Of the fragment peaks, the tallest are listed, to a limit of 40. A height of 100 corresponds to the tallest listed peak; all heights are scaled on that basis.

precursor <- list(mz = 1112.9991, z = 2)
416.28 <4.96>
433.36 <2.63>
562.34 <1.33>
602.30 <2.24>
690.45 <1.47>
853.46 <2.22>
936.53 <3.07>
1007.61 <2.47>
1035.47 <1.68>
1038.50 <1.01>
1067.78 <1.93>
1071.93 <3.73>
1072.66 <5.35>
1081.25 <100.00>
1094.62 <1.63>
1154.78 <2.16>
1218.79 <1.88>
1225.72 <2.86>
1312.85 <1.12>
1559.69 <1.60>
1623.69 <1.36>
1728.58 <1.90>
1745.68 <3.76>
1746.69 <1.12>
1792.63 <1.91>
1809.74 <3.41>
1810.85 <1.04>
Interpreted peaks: 433.36 y2 +GK[TMT6plex], 562.34 y3 +E, 690.45 y4 +Q, 853.46 y5 +Y, 1809.74 y14, 602.30 b4, 936.53 b7 +SC[Carbamidomethyl]S, 1007.61 b8 +A, 1094.62 b9 +S, 1225.72 b10 +M, 1810.85 y14 M+1
Candidates:
1) [TMT6plex]-ADGESC[Carbamidomethyl]SASMM[Oxidation]YQEGK[TMT6plex] - 80%
2) [TMT6plex]-ADGESC[Carbamidomethyl]SASM[Oxidation]MYQEGK[TMT6plex] - 20%
The doubt is over which residue is modified.
From protein: Antithrombin-III (SERPINC1, P01008)
Protein positions: 274-289
Neutral mass: 2223.984 Da

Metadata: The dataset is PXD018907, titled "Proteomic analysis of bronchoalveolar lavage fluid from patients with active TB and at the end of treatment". The material is from Homo sapiens. Recorded for this sample: material: bronchoalveolar lavage fluid supernatant; mixed groups: active TB pretreatment and end of treatment in one TMT set; extract: albumin and IgG depleted, C18 StageTip fractionated peptides; fraction: fraction 2. The peptides come from proteins digested with trypsin. Spectra were acquired by CID fragmentation; the instrument was Orbitrap Fusion Lumos. Expect fragment mass errors of up to 0.5 m/z.